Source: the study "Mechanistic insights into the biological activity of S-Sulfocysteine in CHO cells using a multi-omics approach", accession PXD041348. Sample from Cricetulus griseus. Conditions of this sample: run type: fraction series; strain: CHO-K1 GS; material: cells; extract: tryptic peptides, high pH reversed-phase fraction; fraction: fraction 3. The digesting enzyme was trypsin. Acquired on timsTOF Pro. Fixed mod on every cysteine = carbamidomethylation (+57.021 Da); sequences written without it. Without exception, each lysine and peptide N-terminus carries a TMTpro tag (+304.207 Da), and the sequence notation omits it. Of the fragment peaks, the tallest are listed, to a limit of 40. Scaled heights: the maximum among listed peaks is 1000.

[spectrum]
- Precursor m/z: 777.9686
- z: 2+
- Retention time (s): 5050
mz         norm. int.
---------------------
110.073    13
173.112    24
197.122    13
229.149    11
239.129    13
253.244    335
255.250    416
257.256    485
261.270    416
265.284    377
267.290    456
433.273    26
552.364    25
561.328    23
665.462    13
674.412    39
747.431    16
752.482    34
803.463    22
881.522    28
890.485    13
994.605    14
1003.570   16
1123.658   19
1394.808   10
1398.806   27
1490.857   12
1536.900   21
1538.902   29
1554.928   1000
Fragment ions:
- b1, 433.27
- y2, 552.36
- b2, 561.33
- b3, 674.41
- y4, 752.48
- y5, 881.52
- b5, 890.49
- y6, 994.61
- b6, 1003.57
- p, 1554.93
Peptide call: QQIESLTK
Estimated probability: 90%
Alternative assignments: -
Modified residues: only the fixed ones
Calculated mass: 1553.9274 Da
Precursor error: -3.1 ppm
Matched intensity: 31%
Cleavages seen: 6 of 7
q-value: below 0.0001